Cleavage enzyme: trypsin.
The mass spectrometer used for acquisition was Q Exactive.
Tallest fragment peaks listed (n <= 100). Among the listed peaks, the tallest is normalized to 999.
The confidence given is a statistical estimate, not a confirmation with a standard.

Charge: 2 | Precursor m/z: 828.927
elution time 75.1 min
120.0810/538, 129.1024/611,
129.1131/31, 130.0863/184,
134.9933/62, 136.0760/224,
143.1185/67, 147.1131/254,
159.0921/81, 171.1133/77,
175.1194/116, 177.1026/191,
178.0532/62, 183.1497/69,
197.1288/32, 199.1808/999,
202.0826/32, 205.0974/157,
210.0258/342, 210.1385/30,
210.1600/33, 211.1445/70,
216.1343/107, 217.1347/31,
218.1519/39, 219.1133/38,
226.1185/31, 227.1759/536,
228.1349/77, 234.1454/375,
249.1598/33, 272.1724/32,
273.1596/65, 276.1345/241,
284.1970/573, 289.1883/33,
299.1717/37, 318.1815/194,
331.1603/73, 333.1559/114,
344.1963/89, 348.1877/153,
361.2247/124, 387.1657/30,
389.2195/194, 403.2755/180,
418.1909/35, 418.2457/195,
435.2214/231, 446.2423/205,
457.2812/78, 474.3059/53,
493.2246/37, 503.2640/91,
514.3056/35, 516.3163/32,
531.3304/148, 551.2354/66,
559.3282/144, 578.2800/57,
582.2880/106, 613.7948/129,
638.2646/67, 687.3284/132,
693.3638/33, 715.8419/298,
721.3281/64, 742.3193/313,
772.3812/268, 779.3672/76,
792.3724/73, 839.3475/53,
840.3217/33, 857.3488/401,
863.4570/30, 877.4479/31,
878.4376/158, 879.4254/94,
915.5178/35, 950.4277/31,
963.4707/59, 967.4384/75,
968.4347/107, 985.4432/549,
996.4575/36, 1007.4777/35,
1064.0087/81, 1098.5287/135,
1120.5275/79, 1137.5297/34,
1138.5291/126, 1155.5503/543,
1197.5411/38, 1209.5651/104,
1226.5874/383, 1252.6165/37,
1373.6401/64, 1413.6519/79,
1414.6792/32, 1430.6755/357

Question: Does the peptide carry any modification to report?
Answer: Yes. Modification entry: carbamidomethylation on C10.

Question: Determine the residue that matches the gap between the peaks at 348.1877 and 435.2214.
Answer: Gap 87.0337: serine (S), residue mass 87.0320.

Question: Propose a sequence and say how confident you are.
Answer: ILGFAGIKDC[Carbamidomethyl]FSNSK
Match probability: 0.99

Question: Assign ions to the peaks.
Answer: {"a2+": 199.18, "y1-H2O+": 129.10, "b3+": 284.20, "y8+": 985.44, "y10+": 1155.55, "Imm-F": 120.08, "b2+": 227.18, "y7+": 857.35, "y11+": 1226.59, "y2+": 234.15, "y13+": 1430.68, "y6+": 742.32, "y13++": 715.84, "y14++": 772.38, "y1+": 147.11, "internal GFA": 276.13, "y4+": 435.22, "internal LGF": 318.18, "internal LGFA": 389.22, "internal GF-CO": 177.10, "y1-NH3+": 130.09, "internal GF": 205.10, "y3+": 348.19, "a6+": 531.33, "b6+": 559.33, "y9+": 1098.53, "y12++": 687.33, "y11++": 613.79, "y10-NH3+": 1138.53, "internal GFAG": 333.16, "y2-H2O+": 216.13, "y5+": 582.29, "y11-NH3+": 1209.57, "y13-NH3+": 1413.65, "internal LG": 171.11, "y8-H2O+": 967.44, "y3-NH3+": 331.16, "internal LG-CO": 143.12, "y10++": 578.28, "internal FA": 219.11, "y8++": 493.22, "y4-NH3+": 418.19, "y10-H2O+": 1137.53, "y7-NH3+": 840.32, "internal SN": 202.08}

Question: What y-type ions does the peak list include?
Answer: y1, y2, y3, y4, y5, y6, y7, y8, y9, y10, y11, y12, y13 and y14.

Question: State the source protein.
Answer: Small ribosomal subunit protein uS5 (BN1205_106930, B9PZF2), residues 195 to 209.

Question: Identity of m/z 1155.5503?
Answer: m/z 1155.5503 is identified as y10+, representing the last 10 residues (GIKDCFSNSK), charge 1+.

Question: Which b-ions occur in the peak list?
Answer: b2, b3 and b6.